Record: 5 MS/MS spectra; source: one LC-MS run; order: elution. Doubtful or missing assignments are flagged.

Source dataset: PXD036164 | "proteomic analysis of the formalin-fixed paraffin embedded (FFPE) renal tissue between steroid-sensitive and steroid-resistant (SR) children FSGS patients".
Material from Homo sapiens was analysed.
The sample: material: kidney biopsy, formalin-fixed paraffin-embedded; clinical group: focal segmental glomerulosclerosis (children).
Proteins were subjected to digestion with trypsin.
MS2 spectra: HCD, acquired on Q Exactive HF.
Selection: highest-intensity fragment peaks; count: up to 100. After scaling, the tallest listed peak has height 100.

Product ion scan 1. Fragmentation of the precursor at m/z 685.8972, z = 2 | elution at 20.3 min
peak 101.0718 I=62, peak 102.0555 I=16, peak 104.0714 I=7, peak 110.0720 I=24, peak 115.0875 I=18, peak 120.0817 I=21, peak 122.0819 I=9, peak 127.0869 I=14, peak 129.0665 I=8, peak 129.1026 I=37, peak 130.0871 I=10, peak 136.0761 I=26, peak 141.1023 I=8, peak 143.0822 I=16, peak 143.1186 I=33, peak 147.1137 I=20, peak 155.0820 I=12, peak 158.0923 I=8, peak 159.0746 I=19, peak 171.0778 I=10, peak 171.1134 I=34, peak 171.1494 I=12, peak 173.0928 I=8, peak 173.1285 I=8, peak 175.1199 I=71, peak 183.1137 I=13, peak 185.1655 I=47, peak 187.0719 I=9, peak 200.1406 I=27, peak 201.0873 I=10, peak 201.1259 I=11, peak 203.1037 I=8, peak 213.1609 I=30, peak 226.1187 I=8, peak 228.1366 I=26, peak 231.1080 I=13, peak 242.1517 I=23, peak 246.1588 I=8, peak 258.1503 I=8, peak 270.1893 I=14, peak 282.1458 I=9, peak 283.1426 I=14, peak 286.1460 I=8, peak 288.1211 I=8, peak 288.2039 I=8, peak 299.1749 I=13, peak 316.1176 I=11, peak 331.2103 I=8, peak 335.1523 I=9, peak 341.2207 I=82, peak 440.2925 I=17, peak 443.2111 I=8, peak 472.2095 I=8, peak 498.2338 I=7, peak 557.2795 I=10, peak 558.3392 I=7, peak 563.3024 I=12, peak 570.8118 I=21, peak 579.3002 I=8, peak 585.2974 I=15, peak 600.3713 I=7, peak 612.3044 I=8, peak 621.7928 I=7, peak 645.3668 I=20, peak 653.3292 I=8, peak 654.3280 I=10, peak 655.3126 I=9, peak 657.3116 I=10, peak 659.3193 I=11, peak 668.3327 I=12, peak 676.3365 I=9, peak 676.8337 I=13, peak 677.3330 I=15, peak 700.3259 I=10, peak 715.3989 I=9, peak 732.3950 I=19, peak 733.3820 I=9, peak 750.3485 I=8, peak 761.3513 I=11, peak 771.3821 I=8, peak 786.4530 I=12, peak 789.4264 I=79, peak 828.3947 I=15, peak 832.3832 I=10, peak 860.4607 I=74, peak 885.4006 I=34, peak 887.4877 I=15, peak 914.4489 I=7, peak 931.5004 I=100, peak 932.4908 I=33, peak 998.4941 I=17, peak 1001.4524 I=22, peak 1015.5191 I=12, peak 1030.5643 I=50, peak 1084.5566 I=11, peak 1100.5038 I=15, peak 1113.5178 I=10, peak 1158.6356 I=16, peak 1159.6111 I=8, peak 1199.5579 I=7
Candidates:
* VIQVAAGSSNLK[Formyl]R [probable, 90%]
Share of listed intensity explained: 41%
Residues the ladder does not order: V1-I2, N10-L11
Identified fragments: 931.5004 (y9), 341.2207 (b3), 789.4264 (y7), 860.4607 (y8), 175.1199 (y1), 101.0718 (Imm-Q), 1030.5643 (y10), 185.1655 (a2), 213.1609 (b2), 242.1517 (int VAA), 570.8118 (y11-18^2), 645.3668 (y5), 732.3950 (y6), 440.2925 (b4), 1158.6356 (y11), 299.1749 (int QVA), 331.2103 (y2), 158.0923 (y1-17), 558.3392 (y4)

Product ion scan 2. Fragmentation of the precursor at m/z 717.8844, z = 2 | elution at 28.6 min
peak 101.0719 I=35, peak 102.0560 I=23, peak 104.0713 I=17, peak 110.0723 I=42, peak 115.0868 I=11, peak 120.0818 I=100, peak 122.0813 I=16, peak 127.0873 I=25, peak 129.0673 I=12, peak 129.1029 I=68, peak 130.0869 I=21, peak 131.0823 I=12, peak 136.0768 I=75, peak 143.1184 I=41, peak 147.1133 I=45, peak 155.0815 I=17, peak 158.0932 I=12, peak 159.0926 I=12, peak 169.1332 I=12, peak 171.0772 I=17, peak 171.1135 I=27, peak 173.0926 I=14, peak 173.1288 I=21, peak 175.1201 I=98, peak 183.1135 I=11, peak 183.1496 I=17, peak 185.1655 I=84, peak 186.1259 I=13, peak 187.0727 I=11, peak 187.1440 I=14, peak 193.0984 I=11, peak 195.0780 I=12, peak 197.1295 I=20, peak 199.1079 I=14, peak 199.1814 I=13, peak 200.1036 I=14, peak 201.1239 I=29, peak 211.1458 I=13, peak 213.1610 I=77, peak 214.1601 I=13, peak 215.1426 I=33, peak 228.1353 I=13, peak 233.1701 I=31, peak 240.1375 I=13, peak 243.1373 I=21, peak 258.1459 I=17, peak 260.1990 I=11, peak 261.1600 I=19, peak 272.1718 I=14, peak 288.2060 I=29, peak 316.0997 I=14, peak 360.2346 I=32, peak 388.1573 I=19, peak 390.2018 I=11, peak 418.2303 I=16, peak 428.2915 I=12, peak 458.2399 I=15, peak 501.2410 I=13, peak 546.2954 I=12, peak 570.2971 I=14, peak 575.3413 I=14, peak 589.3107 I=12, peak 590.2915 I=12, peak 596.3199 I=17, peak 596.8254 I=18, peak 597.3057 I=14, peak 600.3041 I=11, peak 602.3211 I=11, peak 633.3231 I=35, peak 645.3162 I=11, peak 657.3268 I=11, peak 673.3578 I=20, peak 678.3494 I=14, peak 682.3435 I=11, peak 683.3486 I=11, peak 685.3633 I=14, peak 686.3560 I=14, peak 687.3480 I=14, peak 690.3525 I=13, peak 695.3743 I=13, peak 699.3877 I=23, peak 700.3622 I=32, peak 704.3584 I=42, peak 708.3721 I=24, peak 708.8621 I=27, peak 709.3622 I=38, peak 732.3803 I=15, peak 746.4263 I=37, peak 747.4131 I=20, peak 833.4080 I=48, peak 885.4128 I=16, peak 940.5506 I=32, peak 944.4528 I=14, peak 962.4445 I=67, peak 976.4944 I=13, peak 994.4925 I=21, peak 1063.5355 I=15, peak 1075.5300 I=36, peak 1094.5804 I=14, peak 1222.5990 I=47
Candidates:
* IVFLEEASQQE[Methyl]K [favoured, 70%]
Identified fragments: 120.0818 (Imm-F), 185.1655 (a2), 213.1610 (b2), 129.1029 (y1-18), 962.4445 (y8), 833.4080 (y7), 1222.5990 (y10), 147.1133 (y1), 704.3584 (y6), 709.3622 (parent-17^2), 1075.5300 (y9), 101.0719 (Imm-Q), 633.3231 (y5), 360.2346 (b3), 102.0560 (Imm-E), 130.0869 (y1-17), 418.2303 (y3), 686.3560 (y6-18), 546.2954 (y4), 390.2018 (int FLE)

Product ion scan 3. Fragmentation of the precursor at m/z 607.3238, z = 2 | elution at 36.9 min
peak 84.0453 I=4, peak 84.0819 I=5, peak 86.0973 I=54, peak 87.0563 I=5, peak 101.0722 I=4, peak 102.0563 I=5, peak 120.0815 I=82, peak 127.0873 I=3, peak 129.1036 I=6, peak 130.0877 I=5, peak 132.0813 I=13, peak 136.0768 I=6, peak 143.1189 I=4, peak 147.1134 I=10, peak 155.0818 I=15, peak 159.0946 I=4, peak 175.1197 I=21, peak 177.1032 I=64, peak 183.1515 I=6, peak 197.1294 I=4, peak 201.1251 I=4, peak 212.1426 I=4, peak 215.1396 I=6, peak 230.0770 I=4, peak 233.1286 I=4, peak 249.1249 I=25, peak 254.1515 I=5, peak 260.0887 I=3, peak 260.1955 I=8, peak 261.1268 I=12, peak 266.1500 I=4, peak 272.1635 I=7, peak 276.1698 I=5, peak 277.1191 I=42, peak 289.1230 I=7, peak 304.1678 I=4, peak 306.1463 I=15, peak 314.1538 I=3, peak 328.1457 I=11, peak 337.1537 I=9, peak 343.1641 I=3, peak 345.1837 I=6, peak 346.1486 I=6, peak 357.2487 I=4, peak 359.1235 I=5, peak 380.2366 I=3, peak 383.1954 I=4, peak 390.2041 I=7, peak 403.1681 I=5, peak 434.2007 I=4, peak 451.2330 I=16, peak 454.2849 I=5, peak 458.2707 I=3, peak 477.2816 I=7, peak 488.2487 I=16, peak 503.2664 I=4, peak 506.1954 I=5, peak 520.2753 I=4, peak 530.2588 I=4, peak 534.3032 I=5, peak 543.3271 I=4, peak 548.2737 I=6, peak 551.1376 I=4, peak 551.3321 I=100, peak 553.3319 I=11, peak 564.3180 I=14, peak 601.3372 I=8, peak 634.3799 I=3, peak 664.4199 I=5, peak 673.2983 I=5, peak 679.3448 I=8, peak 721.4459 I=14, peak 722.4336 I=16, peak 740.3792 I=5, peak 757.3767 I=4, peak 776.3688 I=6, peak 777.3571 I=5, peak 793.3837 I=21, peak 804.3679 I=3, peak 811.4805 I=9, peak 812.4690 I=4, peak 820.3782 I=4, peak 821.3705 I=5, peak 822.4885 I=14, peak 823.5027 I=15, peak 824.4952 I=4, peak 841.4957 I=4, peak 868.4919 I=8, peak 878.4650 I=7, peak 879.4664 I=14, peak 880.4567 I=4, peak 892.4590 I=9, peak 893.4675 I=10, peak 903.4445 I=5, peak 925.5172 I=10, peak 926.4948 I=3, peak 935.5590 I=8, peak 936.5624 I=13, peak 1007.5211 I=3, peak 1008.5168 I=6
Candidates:
* [Formyl]-M[Oxidation]IGGPILPSER [outside chance, 35%]
Identified fragments: 86.0973 (Imm-L/I), 175.1197 (y1), 488.2487 (y4), 261.1268 (a2), 925.5172 (y9), 893.4675 (b9-18 isotope), 811.4805 (y7), 892.4590 (b9-18), 868.4919 (y8), 601.3372 (y5), 289.1230 (b2), 346.1486 (b3), 102.0563 (Imm-E), 403.1681 (b4), 304.1678 (y2), 84.0453 (Imm-E-18)

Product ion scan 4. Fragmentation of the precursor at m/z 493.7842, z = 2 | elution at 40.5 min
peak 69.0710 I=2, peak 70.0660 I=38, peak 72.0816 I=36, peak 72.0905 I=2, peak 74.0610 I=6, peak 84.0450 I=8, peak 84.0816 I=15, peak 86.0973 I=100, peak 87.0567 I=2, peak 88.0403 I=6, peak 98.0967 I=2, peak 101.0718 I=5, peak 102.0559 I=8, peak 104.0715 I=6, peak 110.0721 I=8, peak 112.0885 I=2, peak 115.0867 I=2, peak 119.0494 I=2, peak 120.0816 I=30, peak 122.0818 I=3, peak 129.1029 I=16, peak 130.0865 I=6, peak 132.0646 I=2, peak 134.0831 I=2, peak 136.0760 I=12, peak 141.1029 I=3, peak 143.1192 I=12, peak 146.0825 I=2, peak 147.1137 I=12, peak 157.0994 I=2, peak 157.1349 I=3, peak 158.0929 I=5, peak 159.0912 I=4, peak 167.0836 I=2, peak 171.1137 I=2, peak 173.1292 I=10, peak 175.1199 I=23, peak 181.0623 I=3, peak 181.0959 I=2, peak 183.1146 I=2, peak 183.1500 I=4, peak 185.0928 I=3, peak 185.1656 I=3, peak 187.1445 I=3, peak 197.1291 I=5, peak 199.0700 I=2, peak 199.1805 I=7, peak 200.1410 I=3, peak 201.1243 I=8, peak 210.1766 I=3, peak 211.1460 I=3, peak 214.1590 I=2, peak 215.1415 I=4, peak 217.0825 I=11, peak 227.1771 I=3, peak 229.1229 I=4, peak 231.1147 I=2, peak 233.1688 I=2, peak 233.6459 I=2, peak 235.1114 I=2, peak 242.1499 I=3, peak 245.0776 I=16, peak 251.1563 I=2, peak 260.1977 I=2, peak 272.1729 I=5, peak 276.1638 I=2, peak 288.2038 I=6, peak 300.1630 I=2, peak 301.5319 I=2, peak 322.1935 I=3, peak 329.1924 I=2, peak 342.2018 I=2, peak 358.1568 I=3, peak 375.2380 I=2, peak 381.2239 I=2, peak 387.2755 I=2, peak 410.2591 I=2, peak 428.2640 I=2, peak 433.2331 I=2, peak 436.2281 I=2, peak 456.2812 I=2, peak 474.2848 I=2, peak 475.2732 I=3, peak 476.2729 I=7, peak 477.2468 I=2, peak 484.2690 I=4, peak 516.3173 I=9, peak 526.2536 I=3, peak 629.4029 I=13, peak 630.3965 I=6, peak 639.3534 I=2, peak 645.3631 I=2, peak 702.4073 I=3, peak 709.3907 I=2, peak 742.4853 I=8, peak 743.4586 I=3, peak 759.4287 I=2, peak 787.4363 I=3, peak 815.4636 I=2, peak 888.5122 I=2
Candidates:
* DELLQ[Deamidated]VLR [secure, 99%]
Share of listed intensity explained: 41%
Residues the ladder does not order: D1-E2
Identified fragments: 86.0973 (Imm-L/I), 72.0816 (Imm-V), 175.1199 (y1), 245.0776 (b2), 629.4029 (y5), 217.0825 (a2), 516.3173 (y4), 102.0559 (Imm-E), 84.0450 (Imm-E-18), 742.4853 (y6), 88.0403 (a1), 288.2038 (y2), 158.0929 (y1-17), 387.2755 (y3), 112.0885 (Imm-R-17), 342.2018 (int LQ[Deamidated]V)

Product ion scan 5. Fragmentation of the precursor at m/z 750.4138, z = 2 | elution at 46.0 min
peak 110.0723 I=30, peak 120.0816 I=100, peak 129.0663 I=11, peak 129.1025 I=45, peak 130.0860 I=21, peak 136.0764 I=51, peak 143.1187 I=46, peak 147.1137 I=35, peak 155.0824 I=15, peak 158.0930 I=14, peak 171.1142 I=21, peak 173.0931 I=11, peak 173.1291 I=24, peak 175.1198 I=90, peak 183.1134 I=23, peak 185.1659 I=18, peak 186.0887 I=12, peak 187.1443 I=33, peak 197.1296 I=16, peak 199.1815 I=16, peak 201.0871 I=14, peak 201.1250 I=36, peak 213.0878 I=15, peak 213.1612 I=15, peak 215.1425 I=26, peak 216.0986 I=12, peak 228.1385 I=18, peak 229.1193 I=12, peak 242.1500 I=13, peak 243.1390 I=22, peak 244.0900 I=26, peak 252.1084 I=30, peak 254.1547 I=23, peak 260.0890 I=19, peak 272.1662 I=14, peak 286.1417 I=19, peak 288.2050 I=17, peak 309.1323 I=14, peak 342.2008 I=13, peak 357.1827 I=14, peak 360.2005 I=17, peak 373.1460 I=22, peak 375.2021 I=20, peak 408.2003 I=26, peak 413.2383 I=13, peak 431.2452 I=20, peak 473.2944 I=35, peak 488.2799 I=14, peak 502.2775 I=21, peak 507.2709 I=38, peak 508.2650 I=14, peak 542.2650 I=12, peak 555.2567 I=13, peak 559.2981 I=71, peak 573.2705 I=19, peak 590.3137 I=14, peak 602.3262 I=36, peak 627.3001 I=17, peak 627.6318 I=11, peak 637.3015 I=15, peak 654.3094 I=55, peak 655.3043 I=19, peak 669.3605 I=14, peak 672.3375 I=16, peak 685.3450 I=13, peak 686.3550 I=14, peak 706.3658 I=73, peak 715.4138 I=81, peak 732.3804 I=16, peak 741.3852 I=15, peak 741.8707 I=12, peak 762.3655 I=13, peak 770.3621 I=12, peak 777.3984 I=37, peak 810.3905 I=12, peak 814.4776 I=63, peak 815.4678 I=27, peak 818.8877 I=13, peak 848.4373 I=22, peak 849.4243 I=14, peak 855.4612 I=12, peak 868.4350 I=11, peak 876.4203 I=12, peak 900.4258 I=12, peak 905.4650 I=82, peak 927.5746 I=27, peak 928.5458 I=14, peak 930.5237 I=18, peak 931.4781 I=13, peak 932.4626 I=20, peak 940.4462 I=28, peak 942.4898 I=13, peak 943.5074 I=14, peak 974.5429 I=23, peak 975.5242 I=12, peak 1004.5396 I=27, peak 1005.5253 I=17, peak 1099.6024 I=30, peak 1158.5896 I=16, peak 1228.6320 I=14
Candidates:
* LSAED[Carbamidomethyl]LVLEGAGLR [favoured, 65%]
* LSAE[Carbamidomethyl]DLVLEGAGLR [outside chance, 10%]
Identified fragments, assuming the first: 175.1198 (y1), 715.4138 (y7), 814.4776 (y8), 201.1250 (b2), 602.3262 (y6), 1099.6024 (y10), 927.5746 (y9), 173.1291 (a2), 183.1134 (b2-18), 254.1547 (b3-18), 288.2050 (y2), 1228.6320 (y11), 158.0930 (y1-17), 685.3450 (y13-17^2), 242.1500 (int AGL), 186.0887 (int GAG)